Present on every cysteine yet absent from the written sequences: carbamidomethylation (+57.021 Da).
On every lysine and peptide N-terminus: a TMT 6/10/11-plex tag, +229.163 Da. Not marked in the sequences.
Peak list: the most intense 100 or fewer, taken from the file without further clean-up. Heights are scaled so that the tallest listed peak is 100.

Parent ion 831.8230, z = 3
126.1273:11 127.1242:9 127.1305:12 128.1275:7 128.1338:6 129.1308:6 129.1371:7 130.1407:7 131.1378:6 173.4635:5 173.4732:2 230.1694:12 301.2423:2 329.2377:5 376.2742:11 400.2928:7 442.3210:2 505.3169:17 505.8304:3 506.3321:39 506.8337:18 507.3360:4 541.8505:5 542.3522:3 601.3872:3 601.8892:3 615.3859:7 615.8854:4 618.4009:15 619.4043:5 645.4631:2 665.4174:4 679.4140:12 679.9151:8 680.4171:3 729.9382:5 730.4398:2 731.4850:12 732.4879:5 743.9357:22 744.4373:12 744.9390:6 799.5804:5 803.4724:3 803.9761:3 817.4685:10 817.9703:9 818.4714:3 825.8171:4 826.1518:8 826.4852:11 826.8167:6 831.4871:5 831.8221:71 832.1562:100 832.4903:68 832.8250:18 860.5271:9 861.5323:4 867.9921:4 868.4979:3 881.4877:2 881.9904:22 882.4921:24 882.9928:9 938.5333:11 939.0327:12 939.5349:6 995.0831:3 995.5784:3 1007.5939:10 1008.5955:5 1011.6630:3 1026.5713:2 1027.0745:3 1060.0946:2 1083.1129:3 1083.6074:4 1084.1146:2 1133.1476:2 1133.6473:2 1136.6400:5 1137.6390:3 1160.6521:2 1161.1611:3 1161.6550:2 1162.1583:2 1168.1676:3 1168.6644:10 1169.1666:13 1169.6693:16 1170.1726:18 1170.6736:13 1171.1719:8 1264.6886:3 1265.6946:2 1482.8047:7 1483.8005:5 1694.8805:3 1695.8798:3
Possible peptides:
* VLKPDAFQEFELIEK	99%
Modifications: only the fixed ones; Formula: C109[13C]12H192N21[15N]3O31; Calculated mass: 2492.4499 Da; Precursor error: -1.1 ppm; Bonds covered: 13 of 14; Protein: NADH-cytochrome b5 reductase (CTHT_0022690, G0S4G1); Protein positions: 57-71; Taxon: Chaetomium thermophilum; Measured neutral mass: 2492.447 Da; Residues the ladder does not order: P4-D5
Peak assignments: 126.1273 [reporter ion] | 127.1242 [reporter ion] | 127.1305 [reporter ion] | 128.1275 [reporter ion] | 128.1338 [reporter ion] | 129.1308 [reporter ion] | 129.1371 [reporter ion] | 130.1407 [reporter ion] | 131.1378 [reporter ion] | 230.1694 [cleaved tag] | 301.2423 [a1] | 329.2377 [b1] | 376.2742 [y1] | 400.2928 [b3++] | 442.3210 [b2] | 505.3169 [y2] | 506.3321 [b5++] | 506.8337 [b5++ isotope] | 507.3360 [b5++ 2nd isotope] | 541.8505 [b6++] | 542.3522 [b6++ isotope] | 615.3859 [b7++] | 615.8854 [b7++ isotope] | 618.4009 [y3] | 619.4043 [y3 isotope] | 679.4140 [b8++] | 679.9151 [b8++ isotope] | 680.4171 [b8++ 2nd isotope] | 731.4850 [y4] | 732.4879 [y4 isotope] | 743.9357 [b9++] | 744.4373 [b9++ isotope] | 744.9390 [b9++ 2nd isotope] | 799.5804 [b3] | 817.4685 [b10++] | 817.9703 [b10++ isotope] | 818.4714 [b10++ 2nd isotope] | 825.8171 [precursor-H2O+++] | 826.1518 [precursor-NH3+++] | 826.4852 [precursor-NH3+++ isotope] | 826.8167 [precursor-NH3+++ 2nd isotope] | 831.8221 [precursor+++] | 832.1562 [precursor+++ isotope] | 832.4903 [precursor+++ 2nd isotope] | 832.8250 [precursor+++ 3rd isotope] | 860.5271 [y5] | 861.5323 [y5 isotope] | 881.9904 [b11++] | 882.4921 [b11++ isotope] | 882.9928 [b11++ 2nd isotope] | 938.5333 [b12++] | 939.0327 [b12++ isotope] | 939.5349 [b12++ 2nd isotope] | 995.0831 [b13++] | 995.5784 [b13++ isotope] | 1007.5939 [y6] | 1008.5955 [y6 isotope] | 1011.6630 [b5] | 1026.5713 [y13++] | 1027.0745 [y13++ isotope] | 1083.1129 [y14++] | 1083.6074 [y14++ isotope] | 1084.1146 [y14++ 2nd isotope] | 1136.6400 [y7] | 1137.6390 [y7 isotope] | 1264.6886 [y8] | 1265.6946 [y8 isotope] | 1482.8047 [y10] | 1483.8005 [y10 isotope] | 1694.8805 [y12] | 1695.8798 [y12 isotope]

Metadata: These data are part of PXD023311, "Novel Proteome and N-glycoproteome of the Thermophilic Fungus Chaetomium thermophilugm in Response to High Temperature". Organism: Thermochaetoides thermophila. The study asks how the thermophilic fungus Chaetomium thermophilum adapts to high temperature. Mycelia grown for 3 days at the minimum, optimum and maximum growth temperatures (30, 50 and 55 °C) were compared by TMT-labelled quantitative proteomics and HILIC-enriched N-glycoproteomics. Sample conditions: strain: CGMCC 3.17990; material: mycelium; medium: CCM medium; time: 3 days growth; temperature: 30, 50 and 55 °C mixed in one TMT set; fraction: 5. The digesting enzyme was trypsin. Data were collected with HCD fragmentation on Q Exactive Plus.